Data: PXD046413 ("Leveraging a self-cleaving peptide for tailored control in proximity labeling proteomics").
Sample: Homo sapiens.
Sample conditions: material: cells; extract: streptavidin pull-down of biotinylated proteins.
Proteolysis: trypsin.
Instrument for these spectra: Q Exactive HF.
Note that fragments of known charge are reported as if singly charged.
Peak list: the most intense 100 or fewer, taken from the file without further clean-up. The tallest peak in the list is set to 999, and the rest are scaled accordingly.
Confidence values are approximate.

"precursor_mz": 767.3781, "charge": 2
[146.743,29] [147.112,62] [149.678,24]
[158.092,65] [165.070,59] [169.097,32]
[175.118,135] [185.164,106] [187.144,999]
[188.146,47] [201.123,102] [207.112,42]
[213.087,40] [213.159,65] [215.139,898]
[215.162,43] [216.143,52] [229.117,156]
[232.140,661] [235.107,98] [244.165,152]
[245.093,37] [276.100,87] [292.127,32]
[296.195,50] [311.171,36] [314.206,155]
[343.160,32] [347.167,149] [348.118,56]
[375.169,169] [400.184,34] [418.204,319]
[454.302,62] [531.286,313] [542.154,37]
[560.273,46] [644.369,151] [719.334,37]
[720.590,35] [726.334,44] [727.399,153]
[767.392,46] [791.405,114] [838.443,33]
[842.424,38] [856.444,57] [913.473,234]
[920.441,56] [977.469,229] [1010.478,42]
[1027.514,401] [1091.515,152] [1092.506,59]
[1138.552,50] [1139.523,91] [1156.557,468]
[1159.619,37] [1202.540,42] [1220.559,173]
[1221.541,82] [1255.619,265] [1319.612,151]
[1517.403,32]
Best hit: TLVENGEM(+15.99)ILADGR (0.90)
Formula: C63H108N18O24S
Calculated mass: 1532.7505 Da
Error: -5.7 ppm
Cleavages seen: 12 of 13
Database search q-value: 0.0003
From protein: von Willebrand factor A domain-containing protein 8 (VWA8, A3KMH1)
Position in protein: 862-875
Taxon: Homo sapiens
Assignments: 175.118 (y1+), 232.140 (y2+), 347.167 (y3+), 418.204 (y4+), 531.286 (y5+), 644.369 (y6+), 791.405 (y7+), 920.441 (y8+), 977.469 (y9+), 1091.515 (y10+), 1220.559 (y11+), 1319.612 (y12+), 215.139 (b2+), 314.206 (b3+), 158.092 (y1-NH3+), 856.444 (y8-CH4SO+), 913.473 (y9-CH4SO+), 1027.514 (y10-CH4SO+), 1156.557 (y11-CH4SO+), 1202.540 (y11-H2O+), 1255.619 (y12-CH4SO+), 296.195 (b3-H2O+), 726.334 (b7-NH3+), 187.144 (a2+), 185.164 (internal LV-CO), 201.123 (internal VE-CO), 213.159 (internal LV), 229.117 (internal VE), 343.160 (internal VEN), 400.184 (internal VENG), 188.146 (a2+ isotope), 216.143 (b2+ isotope)